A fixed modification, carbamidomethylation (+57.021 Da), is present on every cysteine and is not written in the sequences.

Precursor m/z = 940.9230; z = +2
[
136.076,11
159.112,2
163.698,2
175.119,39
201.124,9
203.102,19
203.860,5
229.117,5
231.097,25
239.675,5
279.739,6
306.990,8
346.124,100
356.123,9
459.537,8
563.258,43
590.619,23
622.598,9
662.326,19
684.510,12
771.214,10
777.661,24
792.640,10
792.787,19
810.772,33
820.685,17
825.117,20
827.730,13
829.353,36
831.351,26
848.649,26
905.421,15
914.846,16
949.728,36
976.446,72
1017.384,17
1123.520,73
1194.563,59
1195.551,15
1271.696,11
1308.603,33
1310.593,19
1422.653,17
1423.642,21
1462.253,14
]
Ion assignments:
- b3, 346.124
- y9, 1123.520
- b9, 976.446
- y10, 1194.563
- y4, 563.258
- y1, 175.119
- y11, 1308.603
- b2, 231.097
- y5, 662.326
- a2, 203.102
- y12, 1422.653
- y7, 905.421
- internal DI-CO, 201.124
- internal DI, 229.117
Peptide: TEDINNAFANEVSWDR
P(correct): 99%
Competing matches: none
PTMs: none
Molecular formula: C80H117N23O30
Mass error: -1.2 ppm
Neutral mass: 1879.831 Da
Stretches of unproven order: T1-E2, F8-A9, N10-E11, S13-D15

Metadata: Species: Arabidopsis thaliana. Conditions of this sample: strain: Col-0; material: roots; treatment: naphthyl acetic acid; dose: 5 µM; time: 3 days after treatment (17 days growth); medium: 0.3x Murashige and Skoog, 1% sucrose, liquid; extract: anti-GFP co-immunoprecipitation of crosslinked microsomes. Protease used: trypsin. Instrument for these spectra: Q Exactive.